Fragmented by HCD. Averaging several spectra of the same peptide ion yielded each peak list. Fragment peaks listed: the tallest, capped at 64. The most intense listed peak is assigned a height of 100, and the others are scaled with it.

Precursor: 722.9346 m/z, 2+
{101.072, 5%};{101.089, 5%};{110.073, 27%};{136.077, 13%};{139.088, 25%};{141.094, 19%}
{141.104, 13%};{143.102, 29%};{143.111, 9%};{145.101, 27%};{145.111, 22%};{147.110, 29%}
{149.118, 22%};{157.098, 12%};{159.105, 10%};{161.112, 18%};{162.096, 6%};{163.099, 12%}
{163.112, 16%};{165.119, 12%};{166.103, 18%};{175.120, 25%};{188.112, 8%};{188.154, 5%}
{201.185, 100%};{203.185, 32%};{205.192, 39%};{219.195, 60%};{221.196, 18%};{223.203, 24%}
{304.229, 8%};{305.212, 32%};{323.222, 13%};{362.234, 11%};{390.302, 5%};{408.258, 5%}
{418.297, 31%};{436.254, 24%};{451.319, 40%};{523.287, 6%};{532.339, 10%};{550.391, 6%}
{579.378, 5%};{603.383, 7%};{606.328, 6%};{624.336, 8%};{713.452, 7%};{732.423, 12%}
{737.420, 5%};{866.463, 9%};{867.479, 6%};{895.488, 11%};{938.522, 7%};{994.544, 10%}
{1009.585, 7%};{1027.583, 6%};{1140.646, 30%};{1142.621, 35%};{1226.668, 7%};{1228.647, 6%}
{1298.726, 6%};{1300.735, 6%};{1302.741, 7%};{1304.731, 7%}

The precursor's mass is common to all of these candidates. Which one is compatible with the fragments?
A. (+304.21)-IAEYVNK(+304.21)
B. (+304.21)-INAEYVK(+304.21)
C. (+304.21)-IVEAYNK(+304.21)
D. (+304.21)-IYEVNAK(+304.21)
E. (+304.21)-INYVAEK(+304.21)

(B)
Matched b and y ions per candidate: 4 for A, 10 for B, 4 for C, 4 for D and 5 for E.

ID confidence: 0.99
Fragment annotation: y1 = 451.319, y2 = 550.391, y3 = 713.452, y6 = 1027.583, b1 = 418.297, b2 = 532.339, b3 = 603.383, b4 = 732.423, b5 = 895.488, b6 = 994.544, a1 = 390.302, immonium Y = 136.077, tag ion = 305.212